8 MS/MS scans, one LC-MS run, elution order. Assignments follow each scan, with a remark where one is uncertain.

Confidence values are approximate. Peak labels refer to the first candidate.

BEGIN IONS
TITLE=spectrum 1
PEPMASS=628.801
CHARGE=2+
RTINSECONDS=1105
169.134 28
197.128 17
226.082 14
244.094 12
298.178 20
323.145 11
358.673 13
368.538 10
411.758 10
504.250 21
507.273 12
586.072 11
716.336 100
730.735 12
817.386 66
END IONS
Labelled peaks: PV-CO internal (169.13); PV internal (197.13); b2-H2O (226.08); b2 (244.09); PVT internal (298.18); y6^2 (358.67); y4 (504.25); y6 (716.34); y7 (817.39)
Top hit: ENPVTPDQNSR - 0.90
Bonds covered: 4 of 10 | Residues whose order the peaks leave open: E1-N2, P3-V4, P6-D7, Q8-R11

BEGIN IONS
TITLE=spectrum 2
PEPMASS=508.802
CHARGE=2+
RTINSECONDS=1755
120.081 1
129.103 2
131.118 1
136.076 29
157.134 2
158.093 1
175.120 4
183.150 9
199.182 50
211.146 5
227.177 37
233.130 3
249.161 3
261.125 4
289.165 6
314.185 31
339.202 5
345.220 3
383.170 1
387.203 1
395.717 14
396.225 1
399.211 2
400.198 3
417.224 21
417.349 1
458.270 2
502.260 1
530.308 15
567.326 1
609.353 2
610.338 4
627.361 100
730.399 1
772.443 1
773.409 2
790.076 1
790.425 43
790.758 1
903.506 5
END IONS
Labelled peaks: imm(Y) (136.08); y1-NH3 (158.09); y1 (175.12); PI-CO internal (183.15); a2 (199.18); PI internal (211.15); b2 (227.18); YP-CO internal (233.13); YP internal (261.13); y3 (289.17); y6^2 (314.19); PIQ internal (339.20); y7-NH3^2 (387.20); y7^2 (395.72); PIQG internal (396.23); y4-H2O (399.21); y4-NH3 (400.20); y4 (417.22); y5 (530.31); y6-NH3 (610.34); y6 (627.36); y7 (790.43); y8 (903.51)
Top hit: ILYPIQGGR - 0.99
Bonds covered: 7 of 8 | Residues whose order the peaks leave open: none

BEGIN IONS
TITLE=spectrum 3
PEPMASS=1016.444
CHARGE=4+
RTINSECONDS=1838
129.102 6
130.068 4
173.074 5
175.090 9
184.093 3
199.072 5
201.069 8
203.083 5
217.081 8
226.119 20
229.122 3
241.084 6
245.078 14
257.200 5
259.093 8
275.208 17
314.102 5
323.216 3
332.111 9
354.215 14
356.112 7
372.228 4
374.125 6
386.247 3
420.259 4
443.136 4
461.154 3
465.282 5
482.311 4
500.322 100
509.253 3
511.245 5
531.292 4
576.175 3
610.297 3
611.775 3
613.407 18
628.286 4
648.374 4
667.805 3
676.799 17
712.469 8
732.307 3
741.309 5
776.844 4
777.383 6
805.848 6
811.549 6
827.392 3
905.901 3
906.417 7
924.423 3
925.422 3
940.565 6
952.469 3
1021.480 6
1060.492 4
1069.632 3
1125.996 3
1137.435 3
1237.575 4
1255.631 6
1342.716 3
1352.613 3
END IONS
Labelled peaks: y1-H2O (129.10); a2 (175.09); b2 (203.08); y2-H2O (257.20); y2 (275.21); EDS internal (332.11); PQK internal (354.22); y3-NH3 (386.25); PPPK internal (420.26); EEDS internal (461.15); y4-H2O (482.31); y4 (500.32); y5 (613.41); PPPKEV internal (648.37); y6 (712.47); y7 (811.55); y8 (940.57); y19^2 (1060.49); y9 (1069.63); y20^2 (1126.00); y12 (1342.72)
Top hit: MAPPPKEVEEDSEDEEMSEDEDDSSGEEEVVIPQKK - 0.90
Bonds covered: 11 of 35 | Residues whose order the peaks leave open: M1-A2, P3-E16, S18-S24, S25-E27, P33-Q34

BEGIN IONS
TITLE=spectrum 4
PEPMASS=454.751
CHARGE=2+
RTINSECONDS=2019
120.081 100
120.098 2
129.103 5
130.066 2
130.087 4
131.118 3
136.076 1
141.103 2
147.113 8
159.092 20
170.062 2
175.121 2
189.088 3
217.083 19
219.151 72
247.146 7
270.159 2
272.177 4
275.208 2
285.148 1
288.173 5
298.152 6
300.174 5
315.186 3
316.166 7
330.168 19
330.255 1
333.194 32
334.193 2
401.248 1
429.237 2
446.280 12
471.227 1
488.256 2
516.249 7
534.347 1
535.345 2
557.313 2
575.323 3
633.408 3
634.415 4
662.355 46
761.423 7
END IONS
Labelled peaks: imm(F) (120.08); y1-H2O (129.10); y1-NH3 (130.09); y1 (147.11); imm(W) (159.09); SE-CO internal (189.09); SE internal (217.08); a2 (219.15); b2 (247.15); LW-CO internal (272.18); LW internal (300.17); y2-H2O (315.19); b3-H2O (316.17); SEL internal (330.17); y2 (333.19); VSEL internal (429.24); y3 (446.28); SELW internal (516.25); y4-H2O (557.31); y4 (575.32); y5 (662.36); y6 (761.42)
Top hit: FVSELWK - 0.99
Bonds covered: 6 of 6 | Residues whose order the peaks leave open: none

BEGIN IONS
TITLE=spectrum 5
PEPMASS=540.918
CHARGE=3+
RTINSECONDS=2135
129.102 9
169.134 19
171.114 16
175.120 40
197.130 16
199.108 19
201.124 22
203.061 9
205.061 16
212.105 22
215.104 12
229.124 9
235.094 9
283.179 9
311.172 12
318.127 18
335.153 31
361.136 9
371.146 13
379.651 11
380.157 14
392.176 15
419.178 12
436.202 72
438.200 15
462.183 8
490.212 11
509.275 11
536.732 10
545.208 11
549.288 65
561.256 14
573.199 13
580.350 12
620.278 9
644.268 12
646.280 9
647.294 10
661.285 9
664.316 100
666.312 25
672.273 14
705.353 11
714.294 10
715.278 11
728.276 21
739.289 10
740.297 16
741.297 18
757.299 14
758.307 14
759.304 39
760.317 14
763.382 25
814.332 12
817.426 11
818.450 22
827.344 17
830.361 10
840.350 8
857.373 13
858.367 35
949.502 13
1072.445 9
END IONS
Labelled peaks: no ion series assigned
Top hit: no confident match

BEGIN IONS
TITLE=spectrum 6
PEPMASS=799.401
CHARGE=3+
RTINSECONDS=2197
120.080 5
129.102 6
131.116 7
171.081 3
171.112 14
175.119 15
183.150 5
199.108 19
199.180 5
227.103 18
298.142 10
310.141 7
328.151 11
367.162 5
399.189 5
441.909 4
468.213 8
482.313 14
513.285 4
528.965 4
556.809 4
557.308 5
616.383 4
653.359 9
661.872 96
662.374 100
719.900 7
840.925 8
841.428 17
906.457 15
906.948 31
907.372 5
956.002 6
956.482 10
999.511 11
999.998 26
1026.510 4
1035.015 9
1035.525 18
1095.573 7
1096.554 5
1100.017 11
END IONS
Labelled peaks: a2 (171.11); y1 (175.12); b2 (199.11); PE internal (227.10); PEA internal (298.14); b3-H2O (310.14); b3 (328.15); b4 (399.19); b5-H2O (468.21); y4 (482.31); y8^2 (513.29); y9^2 (556.81); y9^2 iso1 (557.31); y11-NH3^2 (653.36); y11^2 (661.87); y11^2 iso1 (662.37); y14^2 (840.93); y15^2 (906.46); y17^2 (999.51); y18-NH3^2 (1026.51); y18^2 (1035.02); y18^2 iso1 (1035.53); y9-NH3 (1095.57)
Top hit: TPEASVMNEDPISNLC(+57.02)RPPLR - 0.99
Bonds covered: 10 of 20 | Residues whose order the peaks leave open: T1-P2, S5-V6, N8-D10, P11-I12, N14-R17, P18-L20

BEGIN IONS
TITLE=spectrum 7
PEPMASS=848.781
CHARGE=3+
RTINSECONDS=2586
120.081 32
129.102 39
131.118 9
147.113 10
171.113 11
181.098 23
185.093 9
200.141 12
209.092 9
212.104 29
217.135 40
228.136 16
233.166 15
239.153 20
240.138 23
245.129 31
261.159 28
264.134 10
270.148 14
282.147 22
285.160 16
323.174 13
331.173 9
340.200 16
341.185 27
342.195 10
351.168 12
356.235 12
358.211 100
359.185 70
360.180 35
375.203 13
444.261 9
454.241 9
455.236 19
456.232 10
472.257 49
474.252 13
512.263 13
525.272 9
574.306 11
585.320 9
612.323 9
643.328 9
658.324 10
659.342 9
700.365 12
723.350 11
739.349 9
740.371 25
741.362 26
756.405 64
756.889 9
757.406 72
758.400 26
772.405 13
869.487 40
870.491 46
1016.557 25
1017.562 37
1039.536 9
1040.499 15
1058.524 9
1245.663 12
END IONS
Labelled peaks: b2-H2O^2 (120.08); y1-H2O (129.10); y1 (147.11); b2-H2O (239.15); b2-NH3 (240.14); y2 (261.16); IGN internal (285.16); y3-H2O (340.20); y3-NH3 (341.19); b3 (356.24); y3 (358.21); FNL internal (375.20); y4-NH3 (455.24); y4 (472.26); b5-NH3 (525.27); PTTPFN internal (658.32); b7-H2O (740.37); y7 (756.41); y8 (869.49); y9 (1016.56); b10-NH3 (1040.50)
Top hit: QKVEGSEPTTPFNLFIGNLNPNK - 0.90
Bonds covered: 8 of 22 | Residues whose order the peaks leave open: Q1-V3, E4-L14, G17-L19

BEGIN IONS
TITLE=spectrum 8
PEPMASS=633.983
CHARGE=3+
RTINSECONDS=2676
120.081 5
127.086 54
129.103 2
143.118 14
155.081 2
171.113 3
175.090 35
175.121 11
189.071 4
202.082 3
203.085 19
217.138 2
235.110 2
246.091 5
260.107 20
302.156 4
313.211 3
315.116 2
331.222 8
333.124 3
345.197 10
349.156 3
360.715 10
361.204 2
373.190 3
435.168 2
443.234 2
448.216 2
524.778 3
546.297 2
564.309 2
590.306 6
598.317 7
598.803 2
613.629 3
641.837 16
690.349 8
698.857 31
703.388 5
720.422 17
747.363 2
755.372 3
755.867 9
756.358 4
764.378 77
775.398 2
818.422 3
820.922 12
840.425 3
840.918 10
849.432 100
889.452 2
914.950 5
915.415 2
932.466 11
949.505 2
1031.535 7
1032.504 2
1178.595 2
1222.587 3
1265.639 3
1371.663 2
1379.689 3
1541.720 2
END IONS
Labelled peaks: no ion series assigned
Top hit: none found

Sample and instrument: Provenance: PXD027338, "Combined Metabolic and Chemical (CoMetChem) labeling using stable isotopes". Origin (species): Mus musculus. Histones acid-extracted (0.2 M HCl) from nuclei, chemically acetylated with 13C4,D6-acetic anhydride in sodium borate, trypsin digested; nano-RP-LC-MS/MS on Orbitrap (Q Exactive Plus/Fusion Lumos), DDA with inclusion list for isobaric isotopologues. Recorded for this sample: strain: RAW 264.7; material: histones from macrophage cell nuclei; extract: acid extraction, chemical acetylation with 13C4,D6-acetic anhydride, tryptic digest; method: nano-LC-MS/MS, Orbitrap, DDA with inclusion list. The sample was digested using trypsin. Fragmentation | HCD.